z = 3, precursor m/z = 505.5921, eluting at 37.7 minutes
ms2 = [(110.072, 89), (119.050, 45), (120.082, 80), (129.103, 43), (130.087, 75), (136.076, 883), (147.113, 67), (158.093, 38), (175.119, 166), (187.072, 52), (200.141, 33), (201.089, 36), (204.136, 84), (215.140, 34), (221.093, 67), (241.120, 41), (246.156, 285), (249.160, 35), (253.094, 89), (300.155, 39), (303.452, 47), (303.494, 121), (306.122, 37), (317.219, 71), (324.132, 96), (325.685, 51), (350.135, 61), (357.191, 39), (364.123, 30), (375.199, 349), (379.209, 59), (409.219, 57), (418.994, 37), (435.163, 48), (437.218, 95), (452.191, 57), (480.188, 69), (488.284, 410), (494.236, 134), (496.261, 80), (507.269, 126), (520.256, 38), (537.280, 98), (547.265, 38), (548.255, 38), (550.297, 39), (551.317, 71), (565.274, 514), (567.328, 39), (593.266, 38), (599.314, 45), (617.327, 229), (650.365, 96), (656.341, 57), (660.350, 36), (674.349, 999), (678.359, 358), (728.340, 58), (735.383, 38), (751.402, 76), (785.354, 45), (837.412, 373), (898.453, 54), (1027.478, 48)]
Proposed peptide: IQHDAIYGEIEAR
Conf.: 99%
Modifications: none
Elemental formula: C66H103N19O22
Calculated mass: 1513.7525 Da
Error: +1.3 ppm
Explained intensity: 76%
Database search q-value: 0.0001
From protein: Karst, isoform E (kst, A8JNJ6)
Location: 2121-2133
Precursor neutral mass: 1513.754 Da
Order not fixed by the main ion series: I1-H3
Ion assignments: 110.072 = imm H | 136.076 = imm Y | 158.093 = y1-NH3 | 175.119 = y1 | 187.072 = int DA | 201.089 = int EA | 221.093 = int YG | 246.156 = y2 | 253.094 = int HD | 300.155 = int DAI | 324.132 = int HDA | 350.135 = int YGE | 357.191 = y3-H2O | 375.199 = y3 | 379.209 = b3 | 437.218 = int HDAI | 452.191 = int QHDA | 488.284 = y4 | 494.236 = b4 | 537.280 = a5 | 547.265 = b5-H2O | 565.274 = b5 | 599.314 = y5-H2O | 617.327 = y5 | 650.365 = a6 | 656.341 = y6-H2O | 660.350 = b6-H2O | 674.349 = y6 | 678.359 = b6 | 837.412 = y7 | 1027.478 = b9

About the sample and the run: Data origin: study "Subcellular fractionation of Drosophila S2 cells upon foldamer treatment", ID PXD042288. The sample is from Drosophila melanogaster. Sample details: material: cultured cells; medium: Schneider's Drosophila medium; time: 48 h. The proteins were cleaved with trypsin. Run on Q Exactive HF, fragmented with HCD.